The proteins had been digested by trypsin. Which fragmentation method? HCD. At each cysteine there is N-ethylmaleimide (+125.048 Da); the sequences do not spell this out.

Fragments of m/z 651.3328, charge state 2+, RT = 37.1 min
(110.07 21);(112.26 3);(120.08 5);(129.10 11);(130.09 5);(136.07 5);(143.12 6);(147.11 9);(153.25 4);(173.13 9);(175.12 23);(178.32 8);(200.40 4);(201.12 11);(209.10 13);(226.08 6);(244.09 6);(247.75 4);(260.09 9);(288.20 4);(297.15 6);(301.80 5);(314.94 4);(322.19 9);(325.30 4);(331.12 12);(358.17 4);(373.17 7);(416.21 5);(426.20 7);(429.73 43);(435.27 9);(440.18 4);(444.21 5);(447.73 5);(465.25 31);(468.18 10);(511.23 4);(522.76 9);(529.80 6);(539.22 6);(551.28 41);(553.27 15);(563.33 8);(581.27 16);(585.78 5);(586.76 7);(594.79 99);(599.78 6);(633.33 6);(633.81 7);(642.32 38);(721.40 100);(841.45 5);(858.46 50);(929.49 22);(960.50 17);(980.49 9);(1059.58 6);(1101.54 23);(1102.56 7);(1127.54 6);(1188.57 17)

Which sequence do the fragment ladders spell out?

The precursor has m/z 651.3328 and charge 2+, which gives a neutral mass of 1300.651 Da.

y ladder, read from the C-terminal end, beginning with water plus a proton (19.018):
y1 175.12: +156.10 = R
y2 322.19: +147.07 = F
y3 435.27: +113.08 = L/I
y4 563.33: +128.06 = Q
y6 721.40: +158.07 = possibly A + S, or G + T (order not shown)
y7 858.46: +137.06 = H
y8 929.49: +71.03 = A
y10 1101.54: +172.05 = possibly D + G (order not shown)
y11 1188.57: +87.03 = S
Delta mass, final y ion to intact peptide (MH+): 113.09 = L/I

b-ion ladder, read starting at the N-terminus, from a single proton (1.007):
b2 201.12: +200.11 = possibly L/I + S, or T + V (order not shown)
b4 373.17: +172.05 = possibly D + G (order not shown)
b5 444.21: +71.04 = A
b6 581.27: +137.06 = H
b? 980.49: +399.22 = residues left unassigned
b? 1127.54: +147.05 = F
MH+ - H2O - last b ion: 156.11 = R

Sequence with mass gaps: LS(172.05 Da)AH(158.07 Da)QLFR. Read L as L or I.

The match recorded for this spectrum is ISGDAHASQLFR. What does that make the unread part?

172.05 = GD (calculated 172.048)
158.07 = AS (calculated 158.069)
Its calculated mass is 1300.652 Da, and the precursor gives 1300.651.

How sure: high, 99%
Peak identities: 175.12 (y1), 322.19 (y2), 435.27 (y3), 563.33 (y4), 721.40 (y6), 858.46 (y7), 429.73 (y7(2+)), 929.49 (y8), 465.25 (y8(2+)), 522.76 (y9(2+)), 1101.54 (y10), 551.28 (y10(2+)), 1188.57 (y11), 594.79 (y11(2+)), 201.12 (b2), 373.17 (b4), 444.21 (b5), 581.27 (b6), 980.49 (b10), 1127.54 (b11), 633.33 (y5-NH3), 585.78 (y11-H2O(2+)), 426.20 (b5-H2O), 173.13 (a2), 416.21 (a5), 553.27 (a6), 642.32 (p-H2O(2+)), 209.10 (int AH), 244.09 (int GDA), 260.09 (int SGD), 331.12 (int SGDA), 110.07 (immonium H), 120.08 (immonium F)